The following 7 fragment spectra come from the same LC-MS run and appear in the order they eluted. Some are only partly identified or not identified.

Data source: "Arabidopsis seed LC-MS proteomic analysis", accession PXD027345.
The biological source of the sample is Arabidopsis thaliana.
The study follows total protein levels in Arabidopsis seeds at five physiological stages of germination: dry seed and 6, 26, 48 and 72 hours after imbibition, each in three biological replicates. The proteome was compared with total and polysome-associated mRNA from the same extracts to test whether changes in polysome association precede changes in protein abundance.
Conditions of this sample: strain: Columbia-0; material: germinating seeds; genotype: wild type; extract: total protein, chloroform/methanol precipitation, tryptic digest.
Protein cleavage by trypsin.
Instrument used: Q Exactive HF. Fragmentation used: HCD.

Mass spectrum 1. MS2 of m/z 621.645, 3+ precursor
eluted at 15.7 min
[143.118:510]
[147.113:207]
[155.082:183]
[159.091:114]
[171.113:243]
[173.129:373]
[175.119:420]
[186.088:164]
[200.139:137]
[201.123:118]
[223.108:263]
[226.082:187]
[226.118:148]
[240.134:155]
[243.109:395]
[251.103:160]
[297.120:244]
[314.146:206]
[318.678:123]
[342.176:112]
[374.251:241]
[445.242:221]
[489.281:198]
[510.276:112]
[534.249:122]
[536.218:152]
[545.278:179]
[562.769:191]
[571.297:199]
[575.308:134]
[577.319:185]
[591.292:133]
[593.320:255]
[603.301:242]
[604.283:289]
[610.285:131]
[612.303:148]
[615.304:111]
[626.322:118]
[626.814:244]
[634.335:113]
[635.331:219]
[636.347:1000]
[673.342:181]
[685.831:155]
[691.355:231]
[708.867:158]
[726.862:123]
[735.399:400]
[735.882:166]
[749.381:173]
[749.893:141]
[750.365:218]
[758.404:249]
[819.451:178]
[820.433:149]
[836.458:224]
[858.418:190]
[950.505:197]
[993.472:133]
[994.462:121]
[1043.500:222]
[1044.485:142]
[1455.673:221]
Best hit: QAGN(+0.98)VAAQKGQEAASMTAK with an M+1 precursor (prob. 15%); else Q(+0.98)AGNVAAQKGQEAASMTAK with an M+1 precursor (prob. 10%); else EEVSAVKYVPYEEYR with an M+2 precursor (prob. 5%)
Measured neutral mass: 1861.913 Da (M+1 peak)
What each peak is (best match):
y1+: 147.11
y10+: 993.47
b18++: 858.42
y2-H2O+: 200.14
y2-NH3+: 201.12
y6-NH3+: 591.29
parent-H2O+++: 615.30

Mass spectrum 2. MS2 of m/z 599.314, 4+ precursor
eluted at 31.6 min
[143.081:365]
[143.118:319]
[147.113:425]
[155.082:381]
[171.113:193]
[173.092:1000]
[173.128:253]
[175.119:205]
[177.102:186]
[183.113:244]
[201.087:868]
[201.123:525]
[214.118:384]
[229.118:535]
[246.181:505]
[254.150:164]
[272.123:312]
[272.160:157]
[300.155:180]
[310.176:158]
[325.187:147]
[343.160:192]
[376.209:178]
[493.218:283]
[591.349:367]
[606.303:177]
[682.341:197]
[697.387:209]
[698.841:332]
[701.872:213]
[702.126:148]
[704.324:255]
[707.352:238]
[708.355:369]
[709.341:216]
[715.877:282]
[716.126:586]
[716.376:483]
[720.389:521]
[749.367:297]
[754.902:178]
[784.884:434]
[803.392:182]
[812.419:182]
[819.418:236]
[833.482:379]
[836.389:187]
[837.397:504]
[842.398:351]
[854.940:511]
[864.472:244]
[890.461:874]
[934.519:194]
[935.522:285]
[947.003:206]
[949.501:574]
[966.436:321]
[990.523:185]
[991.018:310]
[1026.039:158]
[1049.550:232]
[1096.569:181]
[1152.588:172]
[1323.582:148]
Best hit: AEAAASLAAEDLKDINKGDVTYK with an M+1 precursor (prob. 99%)
Measured neutral mass: 2393.227 Da (M+1 peak)
Order not fixed by the main ion series: A1-E2, L12-K13, D14-K17, G18-T21
What each peak is:
y1+: 147.11
y2+: 310.18
y6+: 682.34
y10+: 1152.59
y12++: 697.39
y13++: 754.90
y14++: 819.42
y15++: 854.94
y16++: 890.46
y17++: 947.00
y18++: 990.52
y19++: 1026.04
b2+: 201.09
b3+: 272.12
b4+: 343.16
a2+: 173.09
internal AAA: 214.12
internal ASL-H2O: 254.15
internal ASL: 272.16
y18++ isotope: 991.02

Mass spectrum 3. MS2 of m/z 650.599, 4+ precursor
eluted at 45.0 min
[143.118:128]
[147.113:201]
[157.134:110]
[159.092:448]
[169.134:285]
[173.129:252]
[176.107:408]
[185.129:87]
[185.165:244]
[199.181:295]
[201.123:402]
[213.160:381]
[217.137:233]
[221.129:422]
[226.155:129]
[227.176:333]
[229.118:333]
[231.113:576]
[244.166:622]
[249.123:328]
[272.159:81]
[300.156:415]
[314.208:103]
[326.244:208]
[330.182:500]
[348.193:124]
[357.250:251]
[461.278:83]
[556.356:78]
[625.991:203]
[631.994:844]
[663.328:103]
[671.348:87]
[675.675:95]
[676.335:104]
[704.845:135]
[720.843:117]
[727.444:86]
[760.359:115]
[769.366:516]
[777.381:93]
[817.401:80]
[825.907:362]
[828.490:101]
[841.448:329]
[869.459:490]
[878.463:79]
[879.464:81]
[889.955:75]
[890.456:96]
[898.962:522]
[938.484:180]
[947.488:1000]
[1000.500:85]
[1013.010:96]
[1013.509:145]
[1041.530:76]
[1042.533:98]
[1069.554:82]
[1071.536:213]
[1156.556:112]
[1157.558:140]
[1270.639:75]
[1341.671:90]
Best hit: FTVLLMPN(+0.98)GSDRITSHTLQELPK with an M+1 precursor (prob. 90%)
Measured neutral mass: 2598.367 Da (M+1 peak)
Order not fixed by the main ion series: F1-T2, G9-H16, T17-E20
What each peak is:
y1+: 147.11
y2+: 244.17
y3+: 357.25
y7+: 828.49
y15++: 841.45
y16++: 898.96
y17++: 947.49
y17+++: 631.99
y18++: 1013.01
y18+++: 675.68
y19++: 1069.55
b2+: 249.12
b3+: 348.19
b4+: 461.28
y2-H2O+: 226.16
y16-H2O++: 889.96
y16-NH3++: 890.46
y17-H2O++: 938.48
b2-H2O+: 231.11
b3-H2O+: 330.18
b5-H2O+: 556.36
a2+: 221.13
internal TV-CO: 173.13
internal VL-CO: 185.17
internal LL-CO: 199.18
internal TV: 201.12
internal VL: 213.16
internal LL: 227.18
internal TVL: 314.21
internal VLL: 326.24
y18++ isotope: 1013.51

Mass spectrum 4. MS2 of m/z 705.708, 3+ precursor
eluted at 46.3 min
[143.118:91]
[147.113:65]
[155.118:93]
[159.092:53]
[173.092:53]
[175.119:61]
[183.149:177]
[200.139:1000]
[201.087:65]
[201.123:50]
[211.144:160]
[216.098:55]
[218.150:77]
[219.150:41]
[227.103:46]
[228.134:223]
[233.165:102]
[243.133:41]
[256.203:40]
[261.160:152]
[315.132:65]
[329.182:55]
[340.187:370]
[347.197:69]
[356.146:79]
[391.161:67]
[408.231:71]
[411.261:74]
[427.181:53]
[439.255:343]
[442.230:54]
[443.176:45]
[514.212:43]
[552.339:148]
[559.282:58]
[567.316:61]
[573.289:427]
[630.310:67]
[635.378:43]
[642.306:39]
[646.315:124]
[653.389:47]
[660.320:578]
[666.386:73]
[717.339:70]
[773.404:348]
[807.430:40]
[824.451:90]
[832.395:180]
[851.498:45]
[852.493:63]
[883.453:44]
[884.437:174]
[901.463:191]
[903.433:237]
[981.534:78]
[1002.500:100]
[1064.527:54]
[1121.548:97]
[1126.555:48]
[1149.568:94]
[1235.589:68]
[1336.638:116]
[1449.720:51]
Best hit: (+57.02)-GLPLEVITNGYQISPEEAK (prob. 70%)
Measured neutral mass: 2114.102 Da
What each peak is:
y1+: 147.11
y2+: 218.15
y3+: 347.20
y5+: 573.29
y6+: 660.32
y7+: 773.40
y8+: 901.46
y9+: 1064.53
y10+: 1121.55
y11+: 1235.59
y12+: 1336.64
y13+: 1449.72
b2+: 228.13
b5+: 567.32
b6+: 666.39
y2-NH3+: 201.12
y3-H2O+: 329.18
y6-H2O+: 642.31
y8-H2O+: 883.45
y8-NH3+: 884.44
y8-H2O++: 442.23
a2+: 200.14
internal EA-CO: 173.09
internal LP-CO: 183.15
internal EA: 201.09
internal LP: 211.14
internal TN: 216.10
internal PE: 227.10
internal LE: 243.13
internal PLE: 340.19
internal PEE: 356.15
internal PEEA: 427.18
internal PLEV: 439.26
internal SPEE: 443.18
internal PLEVI: 552.34
internal PLEVIT: 653.39

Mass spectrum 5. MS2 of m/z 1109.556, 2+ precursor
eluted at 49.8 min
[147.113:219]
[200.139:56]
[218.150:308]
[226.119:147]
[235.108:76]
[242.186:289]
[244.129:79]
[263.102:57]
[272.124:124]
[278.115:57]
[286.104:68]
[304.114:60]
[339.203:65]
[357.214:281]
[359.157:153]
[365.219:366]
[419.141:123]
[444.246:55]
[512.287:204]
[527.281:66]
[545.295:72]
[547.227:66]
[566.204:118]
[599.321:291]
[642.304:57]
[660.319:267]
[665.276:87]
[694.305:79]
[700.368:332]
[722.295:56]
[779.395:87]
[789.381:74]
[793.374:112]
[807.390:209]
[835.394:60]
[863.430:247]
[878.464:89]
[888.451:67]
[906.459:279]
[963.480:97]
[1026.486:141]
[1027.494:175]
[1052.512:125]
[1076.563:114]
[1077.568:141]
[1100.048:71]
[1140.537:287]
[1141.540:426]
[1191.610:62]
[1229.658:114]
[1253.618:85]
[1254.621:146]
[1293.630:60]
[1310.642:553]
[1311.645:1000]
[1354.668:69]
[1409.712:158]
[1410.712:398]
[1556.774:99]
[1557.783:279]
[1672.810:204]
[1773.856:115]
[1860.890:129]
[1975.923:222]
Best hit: LKDSTDFVGINYYTSFFAK with an M+2 precursor (prob. 95%)
Measured neutral mass: 2217.097 Da (M+2 peak)
Order not fixed by the main ion series: L1-K2
What each peak is:
y1+: 147.11
y2+: 218.15
y3+: 365.22
y4+: 512.29
y5+: 599.32
y6+: 700.37
y7+: 863.43
y8+: 1026.49
y9+: 1140.54
y10+: 1253.62
y11+: 1310.64
y12+: 1409.71
y13+: 1556.77
b2+: 242.19
b3+: 357.21
b4+: 444.25
b5+: 545.30
b6+: 660.32
b7+: 807.39
b8+: 906.46
b9+: 963.48
b10+: 1076.56
y2-H2O+: 200.14
b3-H2O+: 339.20
b5-H2O+: 527.28
b6-H2O+: 642.30
b7-H2O+: 789.38
b8-H2O+: 888.45
a7+: 779.40
a8+: 878.46
internal SF: 235.11
internal KD: 244.13
internal DF: 263.10
internal NY: 278.12
internal DST-H2O: 286.10
internal DST: 304.11
internal DSTD: 419.14
y8+ isotope: 1027.49
b10+ isotope: 1077.57
y9+ isotope: 1141.54
y10+ isotope: 1254.62
y11+ isotope: 1311.65
y12+ isotope: 1410.71
y13+ isotope: 1557.78

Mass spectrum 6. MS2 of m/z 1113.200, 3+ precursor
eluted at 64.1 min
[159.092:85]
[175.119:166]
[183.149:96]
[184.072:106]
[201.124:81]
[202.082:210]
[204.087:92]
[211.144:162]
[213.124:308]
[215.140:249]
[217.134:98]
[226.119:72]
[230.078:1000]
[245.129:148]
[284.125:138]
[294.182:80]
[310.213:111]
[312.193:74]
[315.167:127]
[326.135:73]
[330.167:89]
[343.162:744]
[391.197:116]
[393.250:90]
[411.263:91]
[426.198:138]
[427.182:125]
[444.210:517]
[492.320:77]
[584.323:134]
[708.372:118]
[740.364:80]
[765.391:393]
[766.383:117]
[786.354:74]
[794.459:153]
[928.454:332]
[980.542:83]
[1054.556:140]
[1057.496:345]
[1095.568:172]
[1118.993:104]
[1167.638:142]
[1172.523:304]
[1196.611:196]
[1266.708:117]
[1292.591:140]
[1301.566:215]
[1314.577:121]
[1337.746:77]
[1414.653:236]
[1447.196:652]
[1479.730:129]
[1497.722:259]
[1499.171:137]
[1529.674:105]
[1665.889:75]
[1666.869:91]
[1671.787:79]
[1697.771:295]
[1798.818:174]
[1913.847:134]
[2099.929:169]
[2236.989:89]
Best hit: NDITPLVTVFHWDTPADLEDEYGGFLSER with an M+1 precursor (prob. 99%)
Measured neutral mass: 3336.578 Da (M+1 peak)
Order not fixed by the main ion series: N1-D2, P5-V7, T8-F10, P15-A16, G24-L26, S27-E28
What each peak is:
y1+: 175.12
y3+: 391.20
y6+: 708.37
y7+: 765.39
y8+: 928.45
y9+: 1057.50
y10+: 1172.52
y11+: 1301.57
y12+: 1414.65
y13+: 1529.67
y15+: 1697.77
y16+: 1798.82
y17+: 1913.85
y18+: 2099.93
y19+: 2236.99
y19++: 1118.99
y22++: 1292.59
y25++: 1447.20
y26++: 1497.72
b2+: 230.08
b3+: 343.16
b4+: 444.21
b3-NH3+: 326.14
b4-H2O+: 426.20
b4-NH3+: 427.18
a2+: 202.08
a3+: 315.17
internal PL-CO: 183.15
internal VT: 201.12
internal PL: 211.14
internal IT: 215.14
internal PAD: 284.13
internal ITP-H2O: 294.18
internal PLV: 310.21
internal ITP: 312.19
internal DIT: 330.17
internal TPLV: 411.26
imm. W: 159.09

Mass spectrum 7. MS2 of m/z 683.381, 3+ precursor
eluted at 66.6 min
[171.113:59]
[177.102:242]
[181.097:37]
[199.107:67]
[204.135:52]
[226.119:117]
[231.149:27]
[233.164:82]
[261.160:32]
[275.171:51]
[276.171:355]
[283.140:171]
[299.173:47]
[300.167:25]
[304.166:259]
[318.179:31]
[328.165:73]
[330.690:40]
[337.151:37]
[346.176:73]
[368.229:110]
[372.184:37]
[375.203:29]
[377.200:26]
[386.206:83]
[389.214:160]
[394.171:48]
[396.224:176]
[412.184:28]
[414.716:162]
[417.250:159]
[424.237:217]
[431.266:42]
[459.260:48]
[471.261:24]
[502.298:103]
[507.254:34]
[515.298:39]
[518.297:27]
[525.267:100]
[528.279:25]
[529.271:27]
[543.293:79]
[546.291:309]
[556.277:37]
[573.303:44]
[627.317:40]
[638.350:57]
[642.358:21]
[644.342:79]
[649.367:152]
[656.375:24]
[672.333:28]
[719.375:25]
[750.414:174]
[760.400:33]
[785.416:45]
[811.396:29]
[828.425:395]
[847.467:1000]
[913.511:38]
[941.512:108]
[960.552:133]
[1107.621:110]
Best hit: (+57.02)-FVIEPQGLFLPTFLNAGK (prob. 70%)
Measured neutral mass: 2047.121 Da
What each peak is:
y2+: 204.14
y3+: 275.17
y4+: 389.21
y5+: 502.30
y6+: 649.37
y7+: 750.41
y8+: 847.47
y8++: 424.24
y9+: 960.55
y10+: 1107.62
b2+: 304.17
b3+: 417.25
b4+: 546.29
b7+: 828.43
b8+: 941.51
y4-NH3+: 372.18
y17-H2O++: 913.51
b4-H2O+: 528.28
b7-NH3+: 811.40
a1+: 177.10
a2+: 276.17
a4+: 518.30
internal GL: 171.11
internal PT-H2O: 181.10
internal PT: 199.11
internal PQ: 226.12
internal LF-CO: 233.16
internal LF: 261.16
internal PQG: 283.14
internal QGL: 299.17
internal GLF: 318.18
internal PTF-H2O: 328.17
internal PTF: 346.18
internal FLN: 375.20
internal PQGL: 396.22
internal EPQG: 412.18
internal GLFL: 431.27
internal FLPT: 459.26
internal PQGLF: 543.29
internal PTFLN: 573.30
internal PTFLNA: 644.34
internal PQGLFL: 656.38